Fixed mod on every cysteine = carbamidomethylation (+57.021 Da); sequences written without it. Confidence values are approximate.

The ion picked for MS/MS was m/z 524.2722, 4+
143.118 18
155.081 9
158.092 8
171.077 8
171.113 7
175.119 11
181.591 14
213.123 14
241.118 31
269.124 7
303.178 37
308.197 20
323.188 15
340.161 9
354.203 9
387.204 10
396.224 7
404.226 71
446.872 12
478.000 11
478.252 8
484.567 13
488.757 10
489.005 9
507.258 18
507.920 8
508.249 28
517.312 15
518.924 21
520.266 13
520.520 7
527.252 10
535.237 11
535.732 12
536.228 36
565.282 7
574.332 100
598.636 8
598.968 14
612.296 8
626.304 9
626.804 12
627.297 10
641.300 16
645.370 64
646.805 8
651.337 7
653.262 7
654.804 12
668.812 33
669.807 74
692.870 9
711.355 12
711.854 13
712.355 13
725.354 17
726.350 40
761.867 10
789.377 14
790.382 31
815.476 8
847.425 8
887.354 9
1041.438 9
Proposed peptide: DPRNATSVCIATVIGITGAR + a sodium ion in place of a proton (+21.982 Da) (site open) (prob. 0.40) or something else (prob. 0.60)
Measured neutral mass: 2093.060 Da
Explained peaks: 175.119 [y1] | 303.178 [y3] | 404.226 [y4] | 517.312 [y5] | 574.332 [y6] | 654.804 [b12^2] | 158.092 [y1-NH3] | 387.204 [y4-NH3]

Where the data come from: Sample organism: Homo sapiens. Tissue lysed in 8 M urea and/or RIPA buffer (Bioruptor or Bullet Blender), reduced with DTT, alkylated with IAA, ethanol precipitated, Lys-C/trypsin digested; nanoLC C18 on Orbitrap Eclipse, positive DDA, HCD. Recorded for this sample: material: sural nerve tissue, fresh frozen; extract: 8 M urea, Bioruptor sonication. Peptides were generated by digestion with trypsin. The measurements used Orbitrap Eclipse as the mass spectrometer and HCD for fragmentation.